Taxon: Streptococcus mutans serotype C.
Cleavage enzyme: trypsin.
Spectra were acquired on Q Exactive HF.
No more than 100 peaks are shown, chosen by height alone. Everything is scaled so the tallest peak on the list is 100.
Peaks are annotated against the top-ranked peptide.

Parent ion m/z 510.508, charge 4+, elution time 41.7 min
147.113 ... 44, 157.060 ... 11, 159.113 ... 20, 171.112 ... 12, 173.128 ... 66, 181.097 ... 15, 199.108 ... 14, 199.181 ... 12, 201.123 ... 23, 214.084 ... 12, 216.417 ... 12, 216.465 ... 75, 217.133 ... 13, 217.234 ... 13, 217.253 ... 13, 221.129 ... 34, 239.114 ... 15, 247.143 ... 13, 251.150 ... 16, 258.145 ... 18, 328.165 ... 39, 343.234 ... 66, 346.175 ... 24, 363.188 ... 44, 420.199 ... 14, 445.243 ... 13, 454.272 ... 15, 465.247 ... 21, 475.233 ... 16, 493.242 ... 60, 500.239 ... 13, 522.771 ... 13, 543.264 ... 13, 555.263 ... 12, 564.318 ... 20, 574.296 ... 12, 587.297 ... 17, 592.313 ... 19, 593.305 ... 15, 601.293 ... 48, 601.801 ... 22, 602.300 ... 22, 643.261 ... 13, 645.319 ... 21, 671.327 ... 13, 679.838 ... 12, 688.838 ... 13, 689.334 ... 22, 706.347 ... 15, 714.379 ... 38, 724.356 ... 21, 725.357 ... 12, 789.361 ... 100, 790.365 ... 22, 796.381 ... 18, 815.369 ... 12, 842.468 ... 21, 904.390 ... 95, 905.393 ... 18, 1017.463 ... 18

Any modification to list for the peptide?
None.

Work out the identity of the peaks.
y1 +K 147.113 | y3 +SE 363.188 | y4 +H 500.239 | y5 +T 601.293 | y6 +I 714.379 | y7 +K 842.468 | y9 2+ +SD 522.771 | y12 2+ +SGT 645.319 | y13 2+ +S 688.838 | y14 2+ +A 724.356 | b3 +FPT 346.175 | b4 +F 493.242 | b5 +V 592.313 | y2-H2O 258.145 | y13-H2O 2+ 679.838 | b3-H2O 328.165 | b4-H2O 475.233 | b5-H2O 574.296 | a2 217.133 | a4 465.247 | a5 564.318 | internal KIT 343.234 | internal PTFV 445.243 | y5 isotope 602.300

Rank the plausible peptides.
FPTFVASSGTSDKITHSEK [0.99]